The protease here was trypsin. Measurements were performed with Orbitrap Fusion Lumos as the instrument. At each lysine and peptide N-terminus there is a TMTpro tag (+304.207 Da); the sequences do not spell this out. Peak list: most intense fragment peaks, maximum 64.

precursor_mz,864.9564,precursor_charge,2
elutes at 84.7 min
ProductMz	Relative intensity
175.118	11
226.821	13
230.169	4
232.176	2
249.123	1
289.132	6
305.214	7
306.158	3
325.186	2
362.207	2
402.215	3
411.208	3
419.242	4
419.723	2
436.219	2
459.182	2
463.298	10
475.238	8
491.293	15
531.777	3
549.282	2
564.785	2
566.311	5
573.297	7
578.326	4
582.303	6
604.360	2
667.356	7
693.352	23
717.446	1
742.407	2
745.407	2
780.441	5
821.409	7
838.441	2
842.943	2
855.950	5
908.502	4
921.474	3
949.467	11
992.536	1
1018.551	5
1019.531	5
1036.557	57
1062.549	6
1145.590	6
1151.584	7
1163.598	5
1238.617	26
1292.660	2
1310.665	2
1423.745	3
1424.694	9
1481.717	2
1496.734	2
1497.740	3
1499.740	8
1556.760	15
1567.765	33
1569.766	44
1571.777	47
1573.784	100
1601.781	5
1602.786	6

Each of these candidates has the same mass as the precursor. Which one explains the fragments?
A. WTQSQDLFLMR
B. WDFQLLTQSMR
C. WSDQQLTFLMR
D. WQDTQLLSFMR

Answer: C (WSDQQLTFLMR).

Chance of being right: 99%
Annotation: {"175.118": "y1", "249.123": "int. TF", "289.132": "y2-NH3", "305.214": "whole tag", "306.158": "y2", "362.207": "int. LTF", "402.215": "y3-NH3", "419.242": "y3", "459.182": "int. SDQQ", "463.298": "a1", "491.293": "b1", "549.282": "y4-NH3", "566.311": "y4", "578.326": "b2", "667.356": "y5", "693.352": "b3", "780.441": "y6", "821.409": "b4", "855.950": "prec-H2O^2", "908.502": "y7", "921.474": "a5", "949.467": "b5", "1018.551": "y8-H2O", "1019.531": "y8-NH3", "1036.557": "y8", "1062.549": "b6", "1145.590": "b7-H2O", "1151.584": "y9", "1163.598": "b7", "1238.617": "y10", "1292.660": "b8-H2O", "1310.665": "b8", "1423.745": "b9"}